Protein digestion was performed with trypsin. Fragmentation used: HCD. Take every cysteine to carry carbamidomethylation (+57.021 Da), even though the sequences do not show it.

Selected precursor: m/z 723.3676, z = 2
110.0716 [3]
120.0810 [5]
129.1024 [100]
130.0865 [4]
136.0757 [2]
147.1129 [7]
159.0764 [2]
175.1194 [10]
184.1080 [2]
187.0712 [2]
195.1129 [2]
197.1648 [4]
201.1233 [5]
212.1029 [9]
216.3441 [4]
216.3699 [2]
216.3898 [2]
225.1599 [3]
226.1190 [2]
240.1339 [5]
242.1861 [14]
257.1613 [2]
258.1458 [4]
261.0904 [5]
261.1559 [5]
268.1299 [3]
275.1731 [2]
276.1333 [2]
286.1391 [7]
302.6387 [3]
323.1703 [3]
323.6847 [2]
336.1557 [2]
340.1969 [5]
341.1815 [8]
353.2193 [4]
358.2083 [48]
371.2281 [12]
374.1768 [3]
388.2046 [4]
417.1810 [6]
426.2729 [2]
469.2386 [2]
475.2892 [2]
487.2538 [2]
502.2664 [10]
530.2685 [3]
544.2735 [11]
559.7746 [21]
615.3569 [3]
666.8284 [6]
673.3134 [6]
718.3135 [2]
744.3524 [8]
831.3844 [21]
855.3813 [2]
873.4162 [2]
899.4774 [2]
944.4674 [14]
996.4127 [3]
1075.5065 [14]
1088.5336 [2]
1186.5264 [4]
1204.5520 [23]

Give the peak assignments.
{"y1": 147.1129, "y2": 261.1559, "y3": 358.2083, "y4": 487.2538, "y5": 544.2735, "y6": 673.3134, "y7": 744.3524, "y8": 831.3844, "y9": 944.4674, "y10": 1075.5065, "y11": 1204.5520, "y12^2": 666.8284, "b2": 242.1861, "b3": 371.2281, "b4": 502.2664, "b5": 615.3569, "b10": 1088.5336, "y1-H2O": 129.1024, "y1-NH3": 130.0865, "y3-H2O": 340.1969, "y3-NH3": 341.1815, "y4-H2O": 469.2386, "b2-NH3": 225.1599, "b3-H2O": 353.2193, "internal-SA": 159.0764, "internal-PN-CO": 184.1080, "internal-EG": 187.0712, "internal-LS": 201.1233, "internal-PN": 212.1029, "internal-KE-H2O": 240.1339, "internal-KE": 258.1458, "internal-EM": 261.0904, "internal-EML": 374.1768}

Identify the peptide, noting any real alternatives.
1) LKEMLSAEGEPNK [0.99]

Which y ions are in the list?
y1, y2, y3, y4, y5, y6, y7, y8, y9, y10, y11 and y12.